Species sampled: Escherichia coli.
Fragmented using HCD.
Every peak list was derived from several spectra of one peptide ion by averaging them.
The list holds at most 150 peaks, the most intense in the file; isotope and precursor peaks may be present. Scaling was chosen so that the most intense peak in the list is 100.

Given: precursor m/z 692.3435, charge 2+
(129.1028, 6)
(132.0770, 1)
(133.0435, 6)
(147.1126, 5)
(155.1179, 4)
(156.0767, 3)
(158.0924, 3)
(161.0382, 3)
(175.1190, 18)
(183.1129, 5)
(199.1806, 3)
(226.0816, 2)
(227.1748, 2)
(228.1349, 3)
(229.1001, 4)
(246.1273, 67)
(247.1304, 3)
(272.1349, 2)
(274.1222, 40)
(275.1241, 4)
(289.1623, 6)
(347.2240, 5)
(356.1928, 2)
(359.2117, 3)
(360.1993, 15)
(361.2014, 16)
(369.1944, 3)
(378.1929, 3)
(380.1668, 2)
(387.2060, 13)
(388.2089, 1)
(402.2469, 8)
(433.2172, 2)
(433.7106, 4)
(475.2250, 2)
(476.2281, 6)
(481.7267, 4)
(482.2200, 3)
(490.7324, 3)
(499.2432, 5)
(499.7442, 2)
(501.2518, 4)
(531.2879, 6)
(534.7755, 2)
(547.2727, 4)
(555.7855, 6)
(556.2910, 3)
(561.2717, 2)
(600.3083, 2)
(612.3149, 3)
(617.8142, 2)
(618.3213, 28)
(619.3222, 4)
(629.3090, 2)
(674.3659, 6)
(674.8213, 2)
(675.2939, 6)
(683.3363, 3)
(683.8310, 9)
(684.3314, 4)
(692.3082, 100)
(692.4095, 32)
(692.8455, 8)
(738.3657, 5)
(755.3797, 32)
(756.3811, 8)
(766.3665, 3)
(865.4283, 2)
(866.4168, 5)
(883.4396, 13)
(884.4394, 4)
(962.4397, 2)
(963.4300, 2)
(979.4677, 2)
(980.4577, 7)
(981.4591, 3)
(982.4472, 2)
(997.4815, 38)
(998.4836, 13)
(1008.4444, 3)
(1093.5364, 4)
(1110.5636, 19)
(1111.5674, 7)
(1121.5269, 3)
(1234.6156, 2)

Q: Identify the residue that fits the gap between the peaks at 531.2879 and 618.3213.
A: A residue mass of 87.0320, that of serine (S), matches the observed gap of 87.0334.

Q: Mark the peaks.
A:
133.0435,a1
158.0924,y1-17
175.1190,y1
199.1806,internal LI-28
227.1748,internal LI
228.1349,internal IN
246.1273,a2
247.1304,a2 iso1
272.1349,y2-17
274.1222,b2
275.1241,b2 iso1
289.1623,y2
356.1928,internal INQ
359.2117,a3
369.1944,b3-18
378.1929,y6^2
380.1668,internal NQH
387.2060,b3
388.2089,b3 iso1
402.2469,y3
433.2172,y7-18^2
433.7106,y7-17^2
490.7324,y8-17^2
499.2432,y8^2
499.7442,y8^2 iso1
501.2518,b4
531.2879,y4
547.2727,y9-17^2
555.7855,y9^2
556.2910,y9^2 iso1
600.3083,y5-18
618.3213,y5
619.3222,y5 iso1
629.3090,b5
683.3363,p-18^2
683.8310,p-17^2
684.3314,p-17^2 iso1
738.3657,a6
755.3797,y6
756.3811,y6 iso1
766.3665,b6
865.4283,y7-18
866.4168,y7-17
883.4396,y7
884.4394,y7 iso1
979.4677,y8-18
980.4577,y8-17
981.4591,y8-17 iso1
982.4472,b8
997.4815,y8
998.4836,y8 iso1
1093.5364,y9-17
1110.5636,y9
1111.5674,y9 iso1

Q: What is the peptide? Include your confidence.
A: C[+57.0215]LINQHSEINR, 0.99